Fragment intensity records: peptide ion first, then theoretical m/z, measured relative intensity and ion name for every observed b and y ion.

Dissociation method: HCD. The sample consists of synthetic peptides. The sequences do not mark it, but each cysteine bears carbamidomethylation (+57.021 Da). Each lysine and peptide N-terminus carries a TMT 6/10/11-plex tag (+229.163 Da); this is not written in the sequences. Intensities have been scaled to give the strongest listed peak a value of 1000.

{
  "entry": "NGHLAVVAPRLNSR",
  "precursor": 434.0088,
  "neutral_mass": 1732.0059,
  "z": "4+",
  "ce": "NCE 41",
  "msms": [[175.119, 550, "y1"], [262.151, 200, "y2"], [269.650, 370, "b3^2"], [326.192, 130, "b4^2"], [344.213, 420, "b1"], [361.711, 160, "b5^2"], [371.720, 110, "y6^2"], [376.194, 30, "y3"], [401.235, 1000, "b2"], [407.238, 100, "y7^2"], [411.245, 40, "b6^2"], [456.772, 240, "y8^2"], [489.278, 120, "y4"], [506.307, 240, "y9^2"], [538.294, 650, "b3"], [541.825, 490, "y10^2"], [598.367, 130, "y11^2"]]
}

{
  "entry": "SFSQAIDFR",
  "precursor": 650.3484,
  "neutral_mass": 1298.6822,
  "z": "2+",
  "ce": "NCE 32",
  "msms": [[175.119, 200, "y1"], [317.202, 50, "b1"], [322.187, 1000, "y2"], [437.214, 10, "y3"], [464.271, 40, "b2"], [551.303, 30, "b3"], [621.336, 10, "y5"], [679.361, 70, "b4"], [749.394, 10, "y6"], [750.398, 110, "b5"], [836.426, 20, "y7"], [863.482, 50, "b6"], [978.509, 490, "b7"], [983.495, 20, "y8"], [1125.578, 30, "b8"]]
}

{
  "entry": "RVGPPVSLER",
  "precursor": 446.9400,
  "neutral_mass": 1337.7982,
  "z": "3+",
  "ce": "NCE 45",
  "msms": [[175.119, 1000, "y1"], [193.639, 420, "b1^2"], [271.684, 190, "b3^2"], [304.162, 80, "y2"], [320.211, 410, "b4^2"], [368.737, 320, "b5^2"], [386.271, 110, "b1"], [399.229, 20, "y7^2"], [417.246, 70, "y3"], [418.271, 110, "b6^2"], [461.787, 100, "b7^2"], [485.340, 20, "b2"], [504.278, 310, "y4"], [542.361, 50, "b3"], [603.346, 160, "y5"], [700.399, 350, "y6"], [797.452, 50, "y7"], [835.535, 10, "b6"], [854.473, 70, "y8"], [922.567, 30, "b7"], [953.541, 30, "y9"]]
}